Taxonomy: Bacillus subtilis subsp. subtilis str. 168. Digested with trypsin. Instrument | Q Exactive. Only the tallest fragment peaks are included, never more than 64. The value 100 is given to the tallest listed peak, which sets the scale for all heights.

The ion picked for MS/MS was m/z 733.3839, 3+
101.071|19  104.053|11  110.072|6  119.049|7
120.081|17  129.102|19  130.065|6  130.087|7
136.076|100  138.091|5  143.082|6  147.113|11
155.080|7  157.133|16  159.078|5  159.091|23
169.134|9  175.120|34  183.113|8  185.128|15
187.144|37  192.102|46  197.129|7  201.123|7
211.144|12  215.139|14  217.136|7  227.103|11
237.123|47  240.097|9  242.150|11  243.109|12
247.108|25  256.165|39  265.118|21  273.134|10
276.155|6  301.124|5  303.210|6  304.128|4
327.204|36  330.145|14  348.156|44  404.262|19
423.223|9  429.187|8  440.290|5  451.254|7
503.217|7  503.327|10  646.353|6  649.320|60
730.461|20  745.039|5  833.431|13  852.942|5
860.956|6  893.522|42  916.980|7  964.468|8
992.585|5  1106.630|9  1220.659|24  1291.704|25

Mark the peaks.
175.120 is y1 +R, 303.210 is y2 +K, 404.262 is y3 +T, 503.327 is y4 +V, 730.461 is y6 +NL, 893.522 is y7 +Y, 992.585 is y8 +V, 1106.630 is y9 +N, 1220.659 is y10 +N, 1291.704 is y11 +A, 646.353 is y11 2+, 916.980 is y15 2+, 265.118 is b2 +YT, 247.108 is b2-H2O, 348.156 is b3-H2O, 237.123 is a2, 183.113 is internal VT-H2O, 187.144 is internal TI-CO, 197.129 is internal TI-H2O, 201.123 is internal VT, 215.139 is internal TI, 242.150 is internal IQ, 243.109 is internal QN, 327.204 is internal NLV, 429.187 is internal QNW, 101.071 is imm. Q, 136.076 is imm. Y, 159.091 is imm. W

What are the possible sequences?
YTTIQNWANNVYNLVTKR
Confidence: secure, 99%
Next best: none

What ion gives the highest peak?
m/z 136.076 is identified as imm. Y, representing the immonium ion of tyrosine.